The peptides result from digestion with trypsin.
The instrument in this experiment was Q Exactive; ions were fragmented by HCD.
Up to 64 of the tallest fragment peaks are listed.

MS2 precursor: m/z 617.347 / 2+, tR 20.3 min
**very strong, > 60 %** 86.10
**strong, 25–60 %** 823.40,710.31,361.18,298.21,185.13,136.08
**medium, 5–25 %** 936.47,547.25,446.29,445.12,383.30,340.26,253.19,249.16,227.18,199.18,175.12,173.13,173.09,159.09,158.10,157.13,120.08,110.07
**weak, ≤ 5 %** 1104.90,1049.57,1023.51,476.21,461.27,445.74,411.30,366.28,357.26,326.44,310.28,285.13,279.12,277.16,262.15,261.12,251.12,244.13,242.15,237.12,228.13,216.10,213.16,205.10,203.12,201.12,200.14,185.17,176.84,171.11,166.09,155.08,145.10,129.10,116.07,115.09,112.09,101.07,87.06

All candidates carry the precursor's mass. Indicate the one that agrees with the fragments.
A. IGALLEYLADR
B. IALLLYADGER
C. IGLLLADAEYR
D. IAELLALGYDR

The answer is B. Per candidate, the matched b and y ions number 4 for A, 11 for B, 2 for C and 3 for D.

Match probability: 0.99
Peak identities:
175.12 y1
361.18 y3
476.21 y4
547.25 y5
710.31 y6
823.40 y7
936.47 y8
1049.57 y9
185.13 b2
298.21 b3
411.30 b4
158.10 y1-NH3
157.13 a2
383.30 a4
199.18 internal LL-CO
227.18 internal LL
249.16 internal LY-CO
277.16 internal LY
340.26 internal LLL
86.10 imm(L/I)
112.09 imm(R-NH3)
136.08 imm(Y)